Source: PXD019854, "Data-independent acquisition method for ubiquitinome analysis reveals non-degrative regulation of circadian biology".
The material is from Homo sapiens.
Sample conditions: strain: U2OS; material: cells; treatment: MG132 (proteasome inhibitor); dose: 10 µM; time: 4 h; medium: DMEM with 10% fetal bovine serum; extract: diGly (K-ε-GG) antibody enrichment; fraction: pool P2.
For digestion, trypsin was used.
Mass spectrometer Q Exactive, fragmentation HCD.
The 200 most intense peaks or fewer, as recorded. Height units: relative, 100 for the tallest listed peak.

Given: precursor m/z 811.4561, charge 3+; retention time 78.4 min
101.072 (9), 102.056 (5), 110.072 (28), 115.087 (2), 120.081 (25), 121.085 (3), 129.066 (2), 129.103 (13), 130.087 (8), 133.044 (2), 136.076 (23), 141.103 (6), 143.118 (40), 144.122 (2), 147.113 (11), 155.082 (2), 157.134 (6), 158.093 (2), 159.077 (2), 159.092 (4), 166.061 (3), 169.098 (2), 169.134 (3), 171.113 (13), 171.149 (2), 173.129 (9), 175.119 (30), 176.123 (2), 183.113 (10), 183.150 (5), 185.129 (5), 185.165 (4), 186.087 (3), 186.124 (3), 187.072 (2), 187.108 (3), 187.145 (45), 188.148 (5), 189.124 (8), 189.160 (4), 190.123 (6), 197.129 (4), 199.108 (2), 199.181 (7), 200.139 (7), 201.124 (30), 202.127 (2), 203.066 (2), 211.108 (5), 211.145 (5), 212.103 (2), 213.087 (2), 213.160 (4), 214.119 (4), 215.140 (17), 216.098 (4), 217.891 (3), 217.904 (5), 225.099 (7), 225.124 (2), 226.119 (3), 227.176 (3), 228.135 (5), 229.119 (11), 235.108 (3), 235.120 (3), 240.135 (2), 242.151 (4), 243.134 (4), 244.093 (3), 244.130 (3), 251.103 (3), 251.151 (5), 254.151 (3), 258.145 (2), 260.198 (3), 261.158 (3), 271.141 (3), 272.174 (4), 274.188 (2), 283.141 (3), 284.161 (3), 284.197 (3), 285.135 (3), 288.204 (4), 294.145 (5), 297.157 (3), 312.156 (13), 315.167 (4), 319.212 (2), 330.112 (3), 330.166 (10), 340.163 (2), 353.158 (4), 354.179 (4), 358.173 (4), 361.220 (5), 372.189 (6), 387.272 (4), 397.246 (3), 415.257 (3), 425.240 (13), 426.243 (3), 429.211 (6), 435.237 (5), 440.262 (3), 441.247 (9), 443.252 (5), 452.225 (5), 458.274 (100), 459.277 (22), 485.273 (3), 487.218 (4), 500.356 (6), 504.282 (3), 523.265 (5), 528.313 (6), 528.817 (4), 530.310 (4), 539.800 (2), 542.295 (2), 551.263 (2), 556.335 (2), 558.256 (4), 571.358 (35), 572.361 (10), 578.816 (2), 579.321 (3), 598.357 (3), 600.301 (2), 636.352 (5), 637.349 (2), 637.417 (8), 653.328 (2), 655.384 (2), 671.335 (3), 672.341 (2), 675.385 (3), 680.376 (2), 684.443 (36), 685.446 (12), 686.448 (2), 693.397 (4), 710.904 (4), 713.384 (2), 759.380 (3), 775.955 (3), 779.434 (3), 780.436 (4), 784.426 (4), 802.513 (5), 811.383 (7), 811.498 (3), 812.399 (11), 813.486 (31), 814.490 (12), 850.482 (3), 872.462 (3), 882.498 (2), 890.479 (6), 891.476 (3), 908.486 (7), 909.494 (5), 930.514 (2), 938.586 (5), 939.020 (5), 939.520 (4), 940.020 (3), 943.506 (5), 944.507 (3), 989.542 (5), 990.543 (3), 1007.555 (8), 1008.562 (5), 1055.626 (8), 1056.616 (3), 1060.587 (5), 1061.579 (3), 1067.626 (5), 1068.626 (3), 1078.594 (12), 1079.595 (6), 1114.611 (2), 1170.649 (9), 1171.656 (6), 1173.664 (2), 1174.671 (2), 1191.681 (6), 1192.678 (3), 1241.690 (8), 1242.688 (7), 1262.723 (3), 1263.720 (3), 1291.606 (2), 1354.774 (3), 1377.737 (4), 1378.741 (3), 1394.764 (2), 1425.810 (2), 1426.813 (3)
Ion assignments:
y1	175.12
y2	274.19
y3	361.22
y4	458.27
y5	571.36
y6	684.44
y7	813.49
y8	1055.63
y8++	528.31
y9	1170.65
y10	1241.69
y11	1354.77
y12	1425.81
y16++	939.02
b2	229.12
b3	330.17
b4	443.25
b5	556.34
b6	693.40
b7	780.44
b8	908.49
b9	1007.56
b9++	504.28
b10	1078.59
b10++	539.80
b11	1191.68
b12	1262.72
b13	1377.74
y1-NH3	158.09
y4-H2O	440.26
y4-NH3	441.25
y16-NH3++	930.51
b2-H2O	211.11
b3-H2O	312.16
b4-H2O	425.24
b6-H2O	675.39
b8-H2O	890.48
b9-H2O	989.54
b10-H2O	1060.59
b11-H2O	1173.66
b13-H2O++	680.38
a1	102.06
a2	201.12
a4	415.26
VA-CO internal	143.12
AL-CO internal	157.13
AD-CO internal	159.08
SV-H2O internal	169.10
VA internal	171.11
LP-CO internal	183.15
AL internal	185.13
AD internal	187.07
SV internal	187.11
TL-CO internal	187.15
TL-H2O internal	197.13
LI-CO internal	199.18
QV-CO internal	200.14
LP internal	211.15
TL internal	215.14
SQ internal	216.10
HS internal	225.10
EL-H2O internal	225.12
LI internal	227.18
QV internal	228.14
EL internal	243.13
IH internal	251.15
PSV internal	284.16
VAL internal	284.20
SQV-H2O internal	297.16
SQV internal	315.17
HSQ internal	353.16
K[+114.0429]E-H2O internal	354.18
DK[+114.0429] internal	358.17
K[+114.0429]E internal	372.19
LPSV internal	397.25
ADK[+114.0429] internal	429.21
HSQV internal	452.23
K[+114.0429]EL internal	485.27
DK[+114.0429]E internal	487.22
LADK[+114.0429] internal	542.30
ADK[+114.0429]E internal	558.26
K[+114.0429]ELL internal	598.36
DK[+114.0429]EL internal	600.30
immonium Q	101.07
immonium H	110.07
VA-CO internal 13C	144.12
y1 13C	176.12
TL-CO internal 13C	188.15
a2 13C	202.13
b4-H2O 13C	426.24
y4 13C	459.28
y8++ 13C	528.82
y5 13C	572.36
y6 13C	685.45
y6 13C2	686.45
y7 13C	814.49
b8-H2O 13C	891.48
b8 13C	909.49
y16++ 13C	939.52
y16++ 13C2	940.02
b9-H2O 13C	990.54
b9 13C	1008.56
b10 13C	1079.60
y9 13C	1171.66
b11-H2O 13C	1174.67
b11 13C	1192.68
y10 13C	1242.69
b12 13C	1263.72
b13 13C	1378.74
y12 13C	1426.81
Interpretation: EVTLIHSQVALADK[+114.0429]ELLPSVR - 0.99
Formula: C107H182N30O34 | Monoisotopic mass: 2431.3435 Da | Precursor mass error: +1.2 ppm | Matched intensity: 70% | Bonds covered: 19 of 20 | From protein: Ferroptosis suppressor protein 1 (AIFM2, Q9BRQ8) | Location: 169-189 | Species: Homo sapiens | Precursor neutral mass: 2431.346 Da